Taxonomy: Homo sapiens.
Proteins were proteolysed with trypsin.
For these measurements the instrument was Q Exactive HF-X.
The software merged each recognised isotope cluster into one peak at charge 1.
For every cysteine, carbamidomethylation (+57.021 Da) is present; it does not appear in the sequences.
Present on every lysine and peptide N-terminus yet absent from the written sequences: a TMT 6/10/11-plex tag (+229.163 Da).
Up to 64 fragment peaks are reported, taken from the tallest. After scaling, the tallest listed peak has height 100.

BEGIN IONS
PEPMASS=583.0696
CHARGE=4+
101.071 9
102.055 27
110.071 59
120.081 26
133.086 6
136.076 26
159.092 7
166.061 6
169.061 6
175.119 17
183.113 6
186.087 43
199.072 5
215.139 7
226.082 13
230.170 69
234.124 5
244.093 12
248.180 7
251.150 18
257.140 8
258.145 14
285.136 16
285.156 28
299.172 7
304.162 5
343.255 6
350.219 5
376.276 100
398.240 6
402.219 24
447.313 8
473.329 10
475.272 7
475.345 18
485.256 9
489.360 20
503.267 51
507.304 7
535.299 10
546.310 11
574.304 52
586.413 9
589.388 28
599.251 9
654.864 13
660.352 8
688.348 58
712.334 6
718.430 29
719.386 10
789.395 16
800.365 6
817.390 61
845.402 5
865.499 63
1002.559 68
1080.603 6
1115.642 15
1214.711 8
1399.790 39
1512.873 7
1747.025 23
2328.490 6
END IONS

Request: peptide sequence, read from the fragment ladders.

For precursor m/z 583.0696 and charge 4+: neutral mass 2328.249 Da.

We read the y series from the C-terminus, starting from water plus a proton (19.018):
y1 376.276: +357.258 = K(+229.16)
y2 475.345: +99.069 = V
y3 589.388: +114.043 = N
y4 718.430: +129.042 = E
y5 865.499: +147.069 = F
y6 1002.559: +137.060 = H
y7 1115.642: +113.083 = L/I
y8 1214.711: +99.069 = V
y10 1399.790: +185.079 = tentatively A + N, or G + Q, order unknown
y11 1512.873: +113.083 = L/I
What is left from the last y ion to MH+: 816.38 = a stretch of undetermined residues

Stepping through the b ions from the N-terminus, beginning from a proton (1.007):
b2 402.219: +401.212 = tentatively D + G, after taking off the terminal +229.16, order unknown
b3 503.267: +101.048 = T
b4 574.304: +71.037 = A
b5 688.348: +114.044 = N
b6 817.390: +129.042 = E

These steps get as far as [401.212]TANEL[185.079]VLHFENVK, leaving the gaps open. L is written for L/I.

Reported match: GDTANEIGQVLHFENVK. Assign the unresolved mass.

401.212: [+229.1629]-GD, 401.211 by calculation
185.079: GQ, 185.080 by calculation
Peptide mass: 2328.248 Da (calculated).

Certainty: confident, 99%
Peak assignments:
101.07: imm(Q)
102.06: imm(E)
110.07: imm(H)
120.08: imm(F)
186.09: internal-AN
226.08: internal-NE-H2O
230.17: whole tag
244.09: internal-NE
251.15: internal-LH
257.14: internal-HF-CO
285.14: internal-HF
285.16: internal-GQV
299.17: internal-IGQ
350.22: internal-VLH
376.28: y1
398.24: internal-IGQV
402.22: b2
475.27: a3
475.35: y2
485.26: b3-H2O
503.27: b3
546.31: a4
574.30: b4
589.39: y3
660.35: a5
688.35: b5
718.43: y4
789.40: a6
800.37: b6-NH3
817.39: b6
865.50: y5
1002.56: y6
1115.64: y7
1214.71: y8
1399.79: y10
1512.87: y11